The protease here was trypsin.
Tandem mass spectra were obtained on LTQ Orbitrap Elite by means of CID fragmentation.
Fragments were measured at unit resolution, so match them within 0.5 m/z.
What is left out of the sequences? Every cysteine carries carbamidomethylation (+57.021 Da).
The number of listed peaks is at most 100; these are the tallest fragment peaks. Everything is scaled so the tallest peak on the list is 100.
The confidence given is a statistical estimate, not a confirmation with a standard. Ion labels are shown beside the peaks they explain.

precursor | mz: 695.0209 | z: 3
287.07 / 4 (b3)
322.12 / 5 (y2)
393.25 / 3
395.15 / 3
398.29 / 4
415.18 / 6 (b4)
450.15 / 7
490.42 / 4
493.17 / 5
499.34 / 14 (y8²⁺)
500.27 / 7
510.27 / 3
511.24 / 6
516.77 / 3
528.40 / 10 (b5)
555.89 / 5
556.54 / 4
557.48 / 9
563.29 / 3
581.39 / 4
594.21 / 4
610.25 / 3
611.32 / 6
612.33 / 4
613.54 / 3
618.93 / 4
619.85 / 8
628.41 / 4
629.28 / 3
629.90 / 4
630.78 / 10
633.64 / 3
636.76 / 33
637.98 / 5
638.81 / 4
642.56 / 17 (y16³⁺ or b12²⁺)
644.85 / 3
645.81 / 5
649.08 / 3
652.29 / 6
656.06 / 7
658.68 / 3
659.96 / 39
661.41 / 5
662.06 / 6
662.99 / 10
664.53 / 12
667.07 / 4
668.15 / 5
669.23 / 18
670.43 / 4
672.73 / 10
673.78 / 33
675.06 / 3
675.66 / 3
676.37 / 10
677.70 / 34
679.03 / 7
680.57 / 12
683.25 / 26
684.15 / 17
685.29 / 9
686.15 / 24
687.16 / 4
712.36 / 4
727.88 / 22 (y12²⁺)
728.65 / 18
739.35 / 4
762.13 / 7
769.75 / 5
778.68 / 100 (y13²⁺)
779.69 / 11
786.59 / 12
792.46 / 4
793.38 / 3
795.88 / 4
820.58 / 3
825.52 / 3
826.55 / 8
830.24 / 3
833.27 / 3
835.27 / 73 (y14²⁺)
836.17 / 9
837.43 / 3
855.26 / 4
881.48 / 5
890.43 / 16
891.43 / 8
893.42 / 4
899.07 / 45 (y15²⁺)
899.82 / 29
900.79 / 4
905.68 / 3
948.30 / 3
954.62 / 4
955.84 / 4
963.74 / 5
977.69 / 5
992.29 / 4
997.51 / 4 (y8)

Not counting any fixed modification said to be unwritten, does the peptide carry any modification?
Modifications to report: none.

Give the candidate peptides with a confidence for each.
#1 TGQQLTSEQLPTKEGYFR 0.99